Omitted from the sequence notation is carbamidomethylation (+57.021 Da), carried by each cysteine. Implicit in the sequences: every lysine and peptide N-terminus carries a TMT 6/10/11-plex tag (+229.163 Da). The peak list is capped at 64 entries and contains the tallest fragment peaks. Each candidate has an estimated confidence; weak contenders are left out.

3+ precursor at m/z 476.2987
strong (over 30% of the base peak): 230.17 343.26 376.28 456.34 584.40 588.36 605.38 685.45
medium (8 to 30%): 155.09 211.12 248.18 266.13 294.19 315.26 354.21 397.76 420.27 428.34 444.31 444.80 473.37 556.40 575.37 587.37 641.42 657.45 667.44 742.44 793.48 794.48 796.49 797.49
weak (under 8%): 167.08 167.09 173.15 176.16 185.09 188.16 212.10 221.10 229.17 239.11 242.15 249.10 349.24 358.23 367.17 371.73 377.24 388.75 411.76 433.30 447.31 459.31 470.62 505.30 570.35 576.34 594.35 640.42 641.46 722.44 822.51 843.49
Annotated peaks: 211.12 is int. TH-CO, 221.10 is int. TH-H2O, 230.17 is cleaved tag, 239.11 is int. TH, 242.15 is int. LQ, 266.13 is int. HQ, 294.19 is y3-H2O++, 315.26 is a1+, 343.26 is b1+, 367.17 is int. QTH, 371.73 is y4++, 376.28 is y1+, 411.76 is b5++, 428.34 is a2+, 456.34 is b2+, 459.31 is y2-H2O+, 470.62 is prec-NH3+++, 556.40 is a3+, 584.40 is b3+, 587.37 is y3-H2O+, 588.36 is y3-NH3+, 605.38 is y3+, 657.45 is a4+, 667.44 is b4-H2O+, 685.45 is b4+, 742.44 is y4+, 822.51 is b5+, 843.49 is y5+
What it could be: {"LLQTHQTK": 0.99}
Mods: only the fixed ones | Molecular formula: C58[13C]8H113N15[15N]2O17 | Precursor mass error: +2.3 ppm | From protein: ATP-sensitive inward rectifier potassium channel 10 (Kcnj10, Q9JM63) | Protein's organism: Mus musculus | Precursor neutral mass: 1425.874 Da

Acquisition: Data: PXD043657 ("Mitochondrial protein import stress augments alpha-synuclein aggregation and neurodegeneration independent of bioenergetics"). Organism of origin: Mus musculus. Sample conditions: material: spinal cord, Triton X-100 insoluble fraction; extract: 0.5% Triton X-100 insoluble fraction. Proteolysis was carried out with trypsin. Instrument | Orbitrap Fusion Lumos.